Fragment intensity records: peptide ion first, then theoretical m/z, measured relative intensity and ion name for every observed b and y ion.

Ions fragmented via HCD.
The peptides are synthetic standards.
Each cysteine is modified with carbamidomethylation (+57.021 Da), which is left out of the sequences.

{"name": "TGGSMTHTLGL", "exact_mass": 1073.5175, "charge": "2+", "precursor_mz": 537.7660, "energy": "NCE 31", "peakList": [[132.102,240,"y1"],[159.076,999,"b2"],[189.123,879,"y2"],[216.098,360,"b3"],[303.130,190,"b4"],[387.166,210,"b8++"],[458.731,230,"y9++"],[540.314,330,"y5"],[641.362,420,"y6"],[772.402,320,"y7"],[773.325,270,"b8"],[859.434,190,"y8"],[886.409,450,"b9"],[916.456,729,"y9"],[943.430,350,"b10"],[973.477,589,"y10"]]}

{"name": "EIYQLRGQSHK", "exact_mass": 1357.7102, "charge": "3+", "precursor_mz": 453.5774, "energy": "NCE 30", "peakList": [[147.113,100,"y1"],[243.134,20,"b2"],[284.172,40,"y2"],[356.696,90,"y6++"],[371.204,20,"y3"],[413.238,420,"y7++"],[477.267,529,"y8++"],[538.280,10,"b9++"],[556.284,40,"y5"],[558.799,999,"y9++"],[615.341,30,"y10++"]]}

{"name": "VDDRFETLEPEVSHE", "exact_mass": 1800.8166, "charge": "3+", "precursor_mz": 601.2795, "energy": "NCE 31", "peakList": [[148.060,140,"y1"],[215.103,40,"b2"],[285.119,230,"y2"],[349.161,789,"y6++"],[372.151,270,"y3"],[381.674,20,"b6++"],[432.198,50,"b7++"],[471.220,190,"y4"],[486.231,20,"b4"],[488.740,20,"b8++"],[553.262,20,"b9++"],[600.262,150,"y5"],[633.299,30,"b5"],[697.315,999,"y6"],[762.342,140,"b6"],[826.358,80,"y7"],[851.881,40,"y14++"],[863.389,380,"b7"],[939.442,20,"y8"],[976.473,270,"b8"],[1105.516,240,"b9"]]}

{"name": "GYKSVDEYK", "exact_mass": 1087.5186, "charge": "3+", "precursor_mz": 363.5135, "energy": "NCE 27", "peakList": [[147.113,509,"y1"],[221.092,130,"b2"],[277.626,60,"y4++"],[310.176,999,"y2"],[327.161,20,"y5++"],[349.187,90,"b3"],[434.724,460,"y7++"],[436.219,300,"b4"],[439.219,260,"y3"],[516.256,70,"y8++"],[535.287,80,"b5"],[554.246,809,"y4"],[650.314,60,"b6"],[653.314,120,"y5"],[740.346,559,"y6"],[868.441,20,"y7"]]}

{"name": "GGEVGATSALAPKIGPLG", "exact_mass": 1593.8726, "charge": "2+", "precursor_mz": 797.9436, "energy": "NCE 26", "peakList": [[115.050,40,"b2"],[244.093,220,"b3"],[286.176,70,"y3"],[343.161,80,"b4"],[343.198,90,"y4"],[400.183,50,"b5"],[456.282,60,"y5"],[471.220,140,"b6"],[572.267,100,"b7"],[584.377,50,"y6"],[659.299,50,"b8"],[676.401,30,"y15++"],[681.429,999,"y7"],[730.337,90,"b9"],[752.466,529,"y8"],[760.428,10,"b17++"],[843.421,100,"b10"],[865.551,330,"y9"],[914.458,110,"b11"],[936.588,200,"y10"],[1023.620,280,"y11"],[1124.667,250,"y12"],[1195.704,70,"y13"],[1252.726,230,"y14"],[1309.711,20,"b15"]]}

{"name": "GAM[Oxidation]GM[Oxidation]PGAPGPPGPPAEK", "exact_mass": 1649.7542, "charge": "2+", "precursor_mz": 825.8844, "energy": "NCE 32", "peakList": [[147.113,20,"y1"],[276.101,50,"b3"],[276.155,20,"y2"],[333.123,110,"b4"],[444.245,40,"y4"],[473.753,30,"y10++"],[480.158,180,"b5"],[541.298,180,"y5"],[586.309,70,"y13++"],[598.320,60,"y6"],[634.232,20,"b7"],[659.827,10,"y14++"],[695.372,120,"y7"],[705.269,130,"b8"],[792.425,370,"y8"],[849.446,110,"y9"],[859.344,20,"b10"],[946.499,999,"y10"],[1017.536,70,"y11"],[1074.558,60,"y12"],[1171.611,809,"y13"],[1375.667,30,"y15"]]}

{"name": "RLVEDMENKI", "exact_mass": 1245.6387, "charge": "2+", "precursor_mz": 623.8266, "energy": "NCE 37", "peakList": [[132.102,30,"y1"],[260.197,140,"y2"],[369.261,70,"b3"],[374.240,40,"y3"],[498.303,130,"b4"],[613.330,999,"b5"],[744.371,320,"b6"],[873.413,490,"b7"],[987.456,340,"b8"],[1115.551,40,"b9"]]}

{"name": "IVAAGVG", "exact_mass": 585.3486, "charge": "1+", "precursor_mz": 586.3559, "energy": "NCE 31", "peakList": [[175.108,190,"y2"],[213.160,689,"b2"],[232.129,130,"y3"],[284.197,999,"b3"],[303.166,170,"y4"],[355.234,100,"b4"],[374.203,170,"y5"],[412.255,689,"b5"]]}

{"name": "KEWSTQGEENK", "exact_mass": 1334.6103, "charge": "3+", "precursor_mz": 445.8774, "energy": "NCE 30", "peakList": [[147.113,130,"y1"],[258.145,80,"b2"],[261.156,310,"y2"],[390.198,160,"y3"],[409.196,10,"b7++"],[444.224,170,"b3"],[519.241,90,"y4"],[531.256,190,"b4"],[576.262,999,"y5"],[632.304,170,"b5"],[704.321,120,"y6"]]}

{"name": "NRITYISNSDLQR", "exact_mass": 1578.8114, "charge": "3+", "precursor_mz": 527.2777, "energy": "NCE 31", "peakList": [[175.119,190,"y1"],[271.151,80,"b2"],[303.178,90,"y2"],[366.685,20,"y6++"],[384.235,50,"b3"],[416.262,240,"y3"],[424.735,60,"b7++"],[485.283,230,"b4"],[531.289,220,"y4"],[618.321,320,"y5"],[648.346,999,"b5"],[732.363,270,"y6"],[761.430,280,"b6"],[819.396,549,"y7"],[848.462,70,"b7"],[932.480,40,"y8"],[1164.564,20,"b10"]]}

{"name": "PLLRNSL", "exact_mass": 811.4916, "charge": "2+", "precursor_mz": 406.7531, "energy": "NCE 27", "peakList": [[132.102,30,"y1"],[211.144,160,"b2"],[219.134,20,"y2"],[297.690,20,"b5++"],[341.206,70,"b6++"],[480.329,10,"b4"],[489.278,140,"y4"],[594.372,30,"b5"],[602.362,999,"y5"],[681.404,50,"b6"],[715.446,779,"y6"]]}

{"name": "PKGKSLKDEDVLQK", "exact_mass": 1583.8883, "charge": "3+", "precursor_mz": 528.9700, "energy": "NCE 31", "peakList": [[147.113,170,"y1"],[226.155,240,"b2"],[275.171,100,"y2"],[370.245,190,"b7++"],[388.255,80,"y3"],[427.758,110,"b8++"],[487.324,130,"y4"],[492.280,40,"b9++"],[549.793,160,"b10++"],[587.819,60,"y10++"],[599.327,250,"b11++"],[602.351,40,"y5"],[611.388,40,"b6"],[655.869,250,"b12++"],[680.378,999,"y12++"],[719.899,170,"b13++"],[731.393,110,"y6"],[744.425,649,"y13++"],[846.420,300,"y7"],[974.515,40,"y8"]]}

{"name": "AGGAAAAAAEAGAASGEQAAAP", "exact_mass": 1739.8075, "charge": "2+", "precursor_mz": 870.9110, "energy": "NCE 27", "peakList": [[116.071,618,"y1"],[187.108,818,"y2"],[257.124,145,"b4"],[328.162,418,"b5"],[399.199,854,"b6"],[470.236,999,"b7"],[541.273,854,"b8"],[612.310,818,"b9"],[741.353,872,"b10"],[812.390,763,"b11"],[869.411,400,"b12"],[940.448,618,"b13"],[1011.485,600,"b14"],[1098.517,236,"b15"],[1284.582,309,"b17"],[1554.714,127,"b20"]]}